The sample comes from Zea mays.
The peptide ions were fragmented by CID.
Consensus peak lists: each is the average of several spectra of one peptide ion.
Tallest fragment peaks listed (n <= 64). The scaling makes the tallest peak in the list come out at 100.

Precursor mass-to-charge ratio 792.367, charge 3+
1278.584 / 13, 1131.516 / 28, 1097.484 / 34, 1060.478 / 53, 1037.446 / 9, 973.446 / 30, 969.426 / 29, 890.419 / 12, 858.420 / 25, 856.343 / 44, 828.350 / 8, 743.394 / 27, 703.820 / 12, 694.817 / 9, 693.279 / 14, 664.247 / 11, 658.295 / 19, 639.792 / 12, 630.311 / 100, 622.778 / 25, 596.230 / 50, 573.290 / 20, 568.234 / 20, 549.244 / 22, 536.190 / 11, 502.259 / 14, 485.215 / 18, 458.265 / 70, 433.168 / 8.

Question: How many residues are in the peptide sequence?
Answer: 21 amino acid residues.

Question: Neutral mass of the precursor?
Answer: Using (m/z − 1.00728) × 3, the mass is 2374.079 Da.

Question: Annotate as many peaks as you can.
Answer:
b4 433.168
y4 458.265
internal PYLQ 502.259
a5 568.234
y5 573.290
b5 596.230
y6 630.311
y12^2 639.792
b6 693.279
y13-H2O^2 694.817
y13^2 703.820
y7 743.394
a7 828.350
b7 856.343
y8 858.420
y16^2 890.419
b8 969.426
y9 973.446
y10 1060.478
b9 1097.484
y11 1131.516
y12 1278.584

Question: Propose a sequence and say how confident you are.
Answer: M(ox)VEGYPYLQFASDDIGDPSVR
Reliability: 0.99

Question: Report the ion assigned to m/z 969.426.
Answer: What appears at m/z 969.426 is b8, namely the first 8 residues (MVEGYPYL), charge 1+.

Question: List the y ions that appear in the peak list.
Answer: y4, y5, y6, y7, y8, y9, y10, y11, y12, y13 and y16.

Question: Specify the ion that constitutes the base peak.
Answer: The signal at m/z 630.311 corresponds to y6, namely the last 6 residues (GDPSVR), charge 1+.